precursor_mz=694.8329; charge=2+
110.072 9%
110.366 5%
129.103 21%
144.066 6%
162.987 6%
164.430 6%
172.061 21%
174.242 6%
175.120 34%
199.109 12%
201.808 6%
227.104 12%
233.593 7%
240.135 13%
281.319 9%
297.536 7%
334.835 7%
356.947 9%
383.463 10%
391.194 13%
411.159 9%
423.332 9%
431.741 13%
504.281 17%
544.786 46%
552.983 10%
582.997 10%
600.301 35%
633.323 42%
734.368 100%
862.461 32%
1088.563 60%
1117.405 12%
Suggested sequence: [Acetyl]-EEPEKTELSER
Confidence in the match: confident, 99%
Formula: C57H93N15O25; Mass error: +3.3 ppm; Intensity explained: 72%; Bonds covered: 8 of 10; Protein match: Peptidylprolyl isomerase domain and WD repeat-containing protein 1 (PPWD1, Q96BP3); Residues: 20-30; Species: Homo sapiens; Residues whose order the peaks leave open: P3-E4, S9-E10
Peak annotations:
175.120: y1+
391.194: y3+
504.281: y4+
633.323: y5+
734.368: y6+
862.461: y7+
431.741: y7++
1088.563: y9+
544.786: y9++
172.061: b1+
600.301: y10-H2O++
144.066: a1+
199.109: int. EP-CO
227.104: int. EP

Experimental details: Source species: Homo sapiens. Frag. method: HCD.